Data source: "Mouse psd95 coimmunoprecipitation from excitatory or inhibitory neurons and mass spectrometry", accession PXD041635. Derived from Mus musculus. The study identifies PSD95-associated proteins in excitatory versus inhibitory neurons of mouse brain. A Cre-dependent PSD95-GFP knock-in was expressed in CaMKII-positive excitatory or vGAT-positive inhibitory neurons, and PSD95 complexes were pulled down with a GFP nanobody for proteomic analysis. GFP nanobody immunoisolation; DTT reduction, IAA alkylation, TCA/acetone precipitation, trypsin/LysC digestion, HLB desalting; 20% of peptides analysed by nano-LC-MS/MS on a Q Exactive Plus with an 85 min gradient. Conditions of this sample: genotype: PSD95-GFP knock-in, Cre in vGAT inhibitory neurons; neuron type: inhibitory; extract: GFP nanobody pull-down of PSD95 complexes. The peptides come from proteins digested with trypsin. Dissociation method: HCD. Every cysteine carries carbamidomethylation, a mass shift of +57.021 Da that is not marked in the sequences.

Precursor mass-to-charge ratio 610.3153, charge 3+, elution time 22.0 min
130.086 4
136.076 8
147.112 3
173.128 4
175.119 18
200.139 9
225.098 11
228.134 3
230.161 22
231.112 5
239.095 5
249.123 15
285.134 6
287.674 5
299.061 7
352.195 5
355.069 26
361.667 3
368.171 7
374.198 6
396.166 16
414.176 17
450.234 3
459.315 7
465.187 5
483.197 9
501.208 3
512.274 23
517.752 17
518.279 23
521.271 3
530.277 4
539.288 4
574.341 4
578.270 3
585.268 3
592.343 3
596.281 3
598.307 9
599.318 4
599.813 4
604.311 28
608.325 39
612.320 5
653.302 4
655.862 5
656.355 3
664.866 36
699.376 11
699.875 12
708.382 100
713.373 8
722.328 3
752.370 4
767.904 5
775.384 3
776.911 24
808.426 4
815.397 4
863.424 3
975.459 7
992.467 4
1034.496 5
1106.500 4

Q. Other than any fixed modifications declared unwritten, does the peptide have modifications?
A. The answer is no.

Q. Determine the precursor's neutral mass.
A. 1827.924 Da, i.e. (m/z − 1.00728) × 3.

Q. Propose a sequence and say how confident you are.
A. EFHSIGVQVEEDKRR
Match confidence: 0.99

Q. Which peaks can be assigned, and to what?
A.
708.382	y12²⁺
608.325	y10²⁺
664.866	y11²⁺
604.311	parent-H2O³⁺
776.911	y13²⁺
518.279	y13³⁺
230.161	y3²⁺
175.119	y1
414.176	b3
396.166	b3-H2O
249.123	a2
699.875	y12-NH3²⁺
225.098	HS internal
699.376	y12-H2O²⁺
483.197	b4-H2O
200.139	VQ-CO internal
459.315	y3
285.134	FH internal
352.195	y5²⁺
655.862	y11-H2O²⁺
767.904	y13-H2O²⁺
287.674	y4²⁺
599.813	y10-NH3²⁺
653.302	b6-H2O
599.318	y10-H2O²⁺
530.277	y8²⁺
752.370	b7-H2O
815.397	y6-NH3
574.341	y4
521.271	y8-H2O²⁺
656.355	y11-NH3²⁺
596.281	b5-H2O
501.208	b4
228.134	VQ internal